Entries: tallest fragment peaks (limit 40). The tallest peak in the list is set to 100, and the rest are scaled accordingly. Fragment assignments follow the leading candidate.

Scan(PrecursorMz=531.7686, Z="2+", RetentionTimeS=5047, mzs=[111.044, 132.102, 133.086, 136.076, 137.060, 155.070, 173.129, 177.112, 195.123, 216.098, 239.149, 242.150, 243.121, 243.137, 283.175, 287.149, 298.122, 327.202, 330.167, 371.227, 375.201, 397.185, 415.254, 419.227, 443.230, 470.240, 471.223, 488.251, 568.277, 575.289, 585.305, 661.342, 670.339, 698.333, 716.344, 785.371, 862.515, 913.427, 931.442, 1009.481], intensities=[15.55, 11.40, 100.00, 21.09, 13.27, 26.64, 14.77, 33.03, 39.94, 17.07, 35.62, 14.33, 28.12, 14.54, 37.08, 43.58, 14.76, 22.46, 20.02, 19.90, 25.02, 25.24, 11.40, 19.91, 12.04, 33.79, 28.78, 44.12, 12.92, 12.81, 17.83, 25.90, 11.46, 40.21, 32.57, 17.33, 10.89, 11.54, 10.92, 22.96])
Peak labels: 132.102: y1; 575.289: y5; 488.251: b4; 585.305: b5; 716.344: b6; 931.442: b8; 242.150: y2-H2O; 243.137: y2-NH3; 330.167: y3-NH3; 470.240: b4-H2O; 471.223: b4-NH3; 568.277: b5-NH3; 698.333: b6-H2O; 785.371: b7-H2O; 913.427: b8-H2O; 136.076: immonium Y
Assignment: QPVYPMSQL, 0.99
Mods: none
Calculated monoisotopic mass: 1061.5216 Da
Matched intensity: 35%
Bonds covered: 4 of 8
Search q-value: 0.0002
Protein match: Tyrosine-protein kinase JAK1 (JAK1, P23458)
Precursor neutral mass: 1061.523 Da

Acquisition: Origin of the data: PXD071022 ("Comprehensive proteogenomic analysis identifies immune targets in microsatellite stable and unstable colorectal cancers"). Taxonomy: Homo sapiens. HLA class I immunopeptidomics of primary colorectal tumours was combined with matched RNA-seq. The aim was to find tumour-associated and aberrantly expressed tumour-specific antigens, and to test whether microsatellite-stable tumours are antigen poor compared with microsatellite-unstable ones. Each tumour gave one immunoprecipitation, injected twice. The peptides went into the measurement without being digested by a protease. Tandem mass spectra were obtained on Orbitrap Ascend.